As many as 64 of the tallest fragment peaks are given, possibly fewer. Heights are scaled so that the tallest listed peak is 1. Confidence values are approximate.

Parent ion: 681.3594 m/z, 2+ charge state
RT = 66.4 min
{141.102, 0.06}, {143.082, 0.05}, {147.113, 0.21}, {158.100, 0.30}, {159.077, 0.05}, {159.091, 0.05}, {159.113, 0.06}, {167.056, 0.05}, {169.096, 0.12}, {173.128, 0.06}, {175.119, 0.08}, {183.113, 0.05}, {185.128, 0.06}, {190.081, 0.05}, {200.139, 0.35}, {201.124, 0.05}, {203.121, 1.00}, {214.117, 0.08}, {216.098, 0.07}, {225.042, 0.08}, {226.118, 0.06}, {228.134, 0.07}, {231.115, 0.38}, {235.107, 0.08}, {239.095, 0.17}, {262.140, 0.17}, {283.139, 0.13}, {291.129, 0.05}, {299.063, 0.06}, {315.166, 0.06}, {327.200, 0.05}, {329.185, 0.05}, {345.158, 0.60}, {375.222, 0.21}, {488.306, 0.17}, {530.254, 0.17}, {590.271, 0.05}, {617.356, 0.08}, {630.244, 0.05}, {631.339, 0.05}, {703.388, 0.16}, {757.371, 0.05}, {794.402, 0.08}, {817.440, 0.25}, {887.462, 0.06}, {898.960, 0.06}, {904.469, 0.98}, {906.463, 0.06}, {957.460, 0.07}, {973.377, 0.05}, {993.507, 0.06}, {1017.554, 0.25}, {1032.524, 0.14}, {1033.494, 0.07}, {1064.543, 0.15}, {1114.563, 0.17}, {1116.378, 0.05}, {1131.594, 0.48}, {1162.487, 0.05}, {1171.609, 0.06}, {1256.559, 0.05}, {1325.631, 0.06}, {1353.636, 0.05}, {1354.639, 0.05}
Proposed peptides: {"MVNISNSQILDK": "99%"}
Mods: none
Monoisotopic mass: 1360.7021 Da
Mass error: +1.6 ppm
Explained intensity: 63%
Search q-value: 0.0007
Source protein: Ubiquitin-associated protein 2 (Ubap2, A0A0G2JYI7)
Location: 386-397
Fragment ions: 147.113 (y1) | 262.140 (y2) | 375.222 (y3) | 488.306 (y4) | 817.440 (y7) | 904.469 (y8) | 1017.554 (y9) | 1131.594 (y10) | 231.115 (b2) | 345.158 (b3) | 1114.563 (y10-NH3) | 203.121 (a2) | 173.128 (int IS-CO) | 183.113 (int IS-H2O) | 200.139 (int NI-CO) | 201.124 (int IS) | 214.117 (int VN) | 216.098 (int SQ) | 228.134 (int NI) | 315.166 (int NIS) | 327.200 (int VNI)

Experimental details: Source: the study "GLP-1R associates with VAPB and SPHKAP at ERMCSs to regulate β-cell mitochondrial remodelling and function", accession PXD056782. The sample under study is from Rattus norvegicus. Sample details: material: beta cell line (insulinoma cells); extract: anti-FLAG co-immunoprecipitate, on-bead tryptic digest. Protease for the digest: trypsin. Mass spectrometer Q Exactive, fragmentation HCD.